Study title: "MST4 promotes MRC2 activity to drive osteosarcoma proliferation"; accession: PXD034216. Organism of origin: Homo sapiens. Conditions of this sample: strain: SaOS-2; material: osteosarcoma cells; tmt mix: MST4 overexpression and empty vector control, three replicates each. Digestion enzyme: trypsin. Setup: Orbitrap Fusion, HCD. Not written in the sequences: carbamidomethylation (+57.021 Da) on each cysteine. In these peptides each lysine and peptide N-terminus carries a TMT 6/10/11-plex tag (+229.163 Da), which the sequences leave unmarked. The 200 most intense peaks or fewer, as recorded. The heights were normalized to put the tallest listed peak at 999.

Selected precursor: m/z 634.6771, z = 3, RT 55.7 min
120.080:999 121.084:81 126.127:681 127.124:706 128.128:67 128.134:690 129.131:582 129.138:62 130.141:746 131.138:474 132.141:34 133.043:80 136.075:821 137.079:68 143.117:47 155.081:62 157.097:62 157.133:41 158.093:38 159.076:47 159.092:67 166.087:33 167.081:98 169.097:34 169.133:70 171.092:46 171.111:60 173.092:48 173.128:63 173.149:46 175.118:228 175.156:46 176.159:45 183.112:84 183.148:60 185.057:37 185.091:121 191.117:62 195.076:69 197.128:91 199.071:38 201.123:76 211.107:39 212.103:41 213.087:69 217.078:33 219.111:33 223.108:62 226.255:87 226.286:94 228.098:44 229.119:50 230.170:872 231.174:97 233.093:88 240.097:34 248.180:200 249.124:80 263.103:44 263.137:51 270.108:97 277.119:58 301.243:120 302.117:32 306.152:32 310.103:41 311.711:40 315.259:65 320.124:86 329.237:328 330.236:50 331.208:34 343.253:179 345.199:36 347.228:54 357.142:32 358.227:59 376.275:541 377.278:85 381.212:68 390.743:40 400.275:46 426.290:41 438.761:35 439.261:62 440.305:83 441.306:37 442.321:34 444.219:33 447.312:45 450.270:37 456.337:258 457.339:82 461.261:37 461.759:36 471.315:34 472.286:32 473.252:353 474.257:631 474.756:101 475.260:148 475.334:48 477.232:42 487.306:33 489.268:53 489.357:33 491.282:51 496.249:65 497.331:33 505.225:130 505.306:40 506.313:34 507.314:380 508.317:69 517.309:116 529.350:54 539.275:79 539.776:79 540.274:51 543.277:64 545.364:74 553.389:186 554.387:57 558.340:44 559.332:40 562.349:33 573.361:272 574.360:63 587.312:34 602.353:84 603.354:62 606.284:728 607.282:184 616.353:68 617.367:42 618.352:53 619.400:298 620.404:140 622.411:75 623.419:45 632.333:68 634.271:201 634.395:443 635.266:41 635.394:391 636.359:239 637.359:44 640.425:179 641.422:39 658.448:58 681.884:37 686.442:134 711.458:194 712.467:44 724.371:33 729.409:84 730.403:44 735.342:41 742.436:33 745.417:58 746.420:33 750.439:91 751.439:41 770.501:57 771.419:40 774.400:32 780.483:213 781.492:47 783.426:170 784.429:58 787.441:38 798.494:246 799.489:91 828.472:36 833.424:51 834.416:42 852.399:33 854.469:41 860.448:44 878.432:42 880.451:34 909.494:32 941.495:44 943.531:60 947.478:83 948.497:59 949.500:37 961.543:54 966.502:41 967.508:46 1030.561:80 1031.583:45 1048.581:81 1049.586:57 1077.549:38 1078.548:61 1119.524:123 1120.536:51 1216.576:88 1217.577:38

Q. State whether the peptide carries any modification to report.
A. None to report.

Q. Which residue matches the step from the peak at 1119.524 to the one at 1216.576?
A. Observed 97.052, residue mass 97.053, matched to proline (P).

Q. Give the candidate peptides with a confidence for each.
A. VPFLPGDSDLDQLTR [0.99]

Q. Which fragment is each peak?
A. 120.080 immonium F | 121.084 immonium F M+1 | 126.127 reporter | 127.124 reporter | 128.128 reporter | 128.134 reporter | 129.131 reporter | 129.138 reporter | 130.141 reporter | 131.138 reporter | 132.141 reporter M+1 | 158.093 y1-NH3 | 175.118 y1 | 230.170 whole tag | 231.174 whole tag M+1 | 301.243 a1 | 329.237 b1 | 426.290 b2 | 517.309 y4 | 545.364 a3 | 573.361 b3 | 574.360 b3 M+1 | 632.333 y5 | 658.448 a4 | 686.442 b4 | 745.417 y6 | 746.420 y6 M+1 | 860.448 y7 | 947.478 y8 | 1119.524 y10 | 1120.536 y10 M+1 | 1216.576 y11 | 1217.577 y11 M+1

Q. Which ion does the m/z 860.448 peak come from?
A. Ion: y7. m/z: 860.448. Corresponds to the last 7 residues (DLDQLTR), charge 1+.

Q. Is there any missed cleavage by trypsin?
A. No missed sites.